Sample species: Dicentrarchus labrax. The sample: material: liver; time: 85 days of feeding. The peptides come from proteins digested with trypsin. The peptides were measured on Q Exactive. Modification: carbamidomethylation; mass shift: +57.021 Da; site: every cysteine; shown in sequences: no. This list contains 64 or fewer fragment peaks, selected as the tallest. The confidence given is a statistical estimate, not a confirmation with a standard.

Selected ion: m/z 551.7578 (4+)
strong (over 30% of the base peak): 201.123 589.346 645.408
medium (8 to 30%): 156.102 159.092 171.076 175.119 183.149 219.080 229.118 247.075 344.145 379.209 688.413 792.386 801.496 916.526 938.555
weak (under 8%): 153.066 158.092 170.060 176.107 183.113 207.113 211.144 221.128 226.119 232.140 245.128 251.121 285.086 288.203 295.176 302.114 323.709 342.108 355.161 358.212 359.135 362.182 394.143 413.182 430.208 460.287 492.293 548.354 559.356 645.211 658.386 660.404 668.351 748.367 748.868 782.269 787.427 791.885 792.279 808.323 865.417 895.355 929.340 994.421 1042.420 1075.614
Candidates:
1) DIDMFSMCEHHLVPIFGR (0.99)
Mods: only the fixed ones; Precursor error: +0.4 ppm; Matched intensity: 60%; Protein match: GTP cyclohydrolase 1 (gch1, A0A8P4KT76); Protein's organism: Dicentrarchus labrax; Precursor neutral mass: 2203.002 Da
Assignments: [(175.119, "y1"), (232.140, "y2"), (379.209, "y3"), (492.293, "y4"), (589.346, "y5"), (295.176, "y5++"), (688.413, "y6"), (801.496, "y7"), (938.555, "y8"), (1075.614, "y9"), (748.367, "y12++"), (791.885, "y13++"), (865.417, "y14++"), (229.118, "b2"), (344.145, "b3"), (158.092, "y1-NH3"), (362.182, "y3-NH3"), (201.123, "a2"), (183.149, "int(PI-CO)"), (211.144, "int(PI)"), (219.080, "int(SM)"), (247.075, "int(DM)"), (358.212, "int(PIF)"), (394.143, "int(DMF)"), (748.868, "y12++ 13C"), (792.386, "y13++ 13C")]
Apparently also in the isolation window: WDGVPFILR, 2+, precursor 551.81. Ions: y2 288.203, b2 302.114, b3 359.135, y4 548.354, y5 645.408, y8 916.526